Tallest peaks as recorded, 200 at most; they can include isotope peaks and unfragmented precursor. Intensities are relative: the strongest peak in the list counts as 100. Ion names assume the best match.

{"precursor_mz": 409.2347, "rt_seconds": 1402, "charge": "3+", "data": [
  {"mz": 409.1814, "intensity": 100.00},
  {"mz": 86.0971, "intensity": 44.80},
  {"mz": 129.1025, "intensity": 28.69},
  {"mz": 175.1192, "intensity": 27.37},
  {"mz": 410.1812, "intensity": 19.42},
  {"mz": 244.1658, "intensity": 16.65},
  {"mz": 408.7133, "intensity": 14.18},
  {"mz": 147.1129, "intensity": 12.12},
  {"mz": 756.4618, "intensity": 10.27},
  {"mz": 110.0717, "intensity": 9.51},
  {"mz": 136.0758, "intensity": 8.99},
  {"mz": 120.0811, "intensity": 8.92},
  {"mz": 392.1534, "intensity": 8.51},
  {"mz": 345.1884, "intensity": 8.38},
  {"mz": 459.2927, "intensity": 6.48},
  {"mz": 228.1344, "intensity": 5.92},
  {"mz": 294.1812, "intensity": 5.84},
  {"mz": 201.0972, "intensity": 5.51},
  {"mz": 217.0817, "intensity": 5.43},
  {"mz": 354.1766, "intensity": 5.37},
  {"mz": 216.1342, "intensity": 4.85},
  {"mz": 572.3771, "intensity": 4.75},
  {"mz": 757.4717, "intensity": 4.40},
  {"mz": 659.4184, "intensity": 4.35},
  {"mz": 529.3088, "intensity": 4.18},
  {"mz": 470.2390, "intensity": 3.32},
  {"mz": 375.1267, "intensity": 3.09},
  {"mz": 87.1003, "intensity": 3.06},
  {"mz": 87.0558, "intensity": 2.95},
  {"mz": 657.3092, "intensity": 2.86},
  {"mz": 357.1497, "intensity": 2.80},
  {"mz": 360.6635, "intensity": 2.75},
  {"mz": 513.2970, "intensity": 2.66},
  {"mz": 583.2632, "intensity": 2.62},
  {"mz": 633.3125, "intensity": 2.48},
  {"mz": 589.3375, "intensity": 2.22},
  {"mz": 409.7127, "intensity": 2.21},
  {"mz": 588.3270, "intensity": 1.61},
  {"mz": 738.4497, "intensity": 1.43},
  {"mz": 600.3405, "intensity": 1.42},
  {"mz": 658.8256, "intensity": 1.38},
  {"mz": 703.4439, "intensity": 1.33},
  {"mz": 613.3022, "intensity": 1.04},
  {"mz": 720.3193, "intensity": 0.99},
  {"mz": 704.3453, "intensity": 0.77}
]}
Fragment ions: 147.11 = y_1, 244.17 = y_2, 459.29 = y_4, 572.38 = y_5, 756.46 = y_7, 228.13 = b_2, 470.24 = b_4, 129.10 = y_1-H2O, 738.45 = y_7-H2O, 216.13 = SK internal, 357.15 = NNQ internal, 86.10 = imm(L/I), 87.06 = imm(N), 87.10 = imm(L/I) iso1, 757.47 = y_7 iso1
Peptide: LNNQPSLSKPK
Estimated confidence: high
Theoretical neutral mass: 1224.6826 Da
Precursor mass error: -0.3 ppm
Explained intensity: 36%
Cleavages seen: 6 of 10
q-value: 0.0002
Protein match: RecQ-like DNA helicase BLM (Blm, O88700)
Protein positions: 21-31
Order not shown by the fragments: L1-N2, N3-Q4, P5-S6, S8-K9

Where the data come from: The biological material was derived from Mus musculus. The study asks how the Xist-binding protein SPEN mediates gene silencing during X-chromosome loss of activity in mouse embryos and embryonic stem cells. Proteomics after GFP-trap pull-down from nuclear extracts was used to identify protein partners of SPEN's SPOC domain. Enzyme used for proteolysis: trypsin. MS/MS on Q Exactive HF-X, fragmentation by HCD.